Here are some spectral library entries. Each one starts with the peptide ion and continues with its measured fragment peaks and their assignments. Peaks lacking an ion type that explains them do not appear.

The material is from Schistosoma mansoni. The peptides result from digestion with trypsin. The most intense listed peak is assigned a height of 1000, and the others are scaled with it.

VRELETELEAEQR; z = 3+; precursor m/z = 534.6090
	120.081:201 [b2-NH3++]
	175.119:292 [y1]
	303.177:287 [y2]
	498.305:138 [b4]
	503.258:556 [y4]
	614.288:135 [y5-H2O]
	627.347:319 [b5]
	632.300:677 [y5]
	710.383:165 [b6-H2O]
	728.393:179 [b6]
	745.384:353 [y6]
	829.441:274 [a7]
	840.410:144 [b7-NH3]
	857.436:1000 [b7]
	970.523:139 [b8]
Estimated confidence: high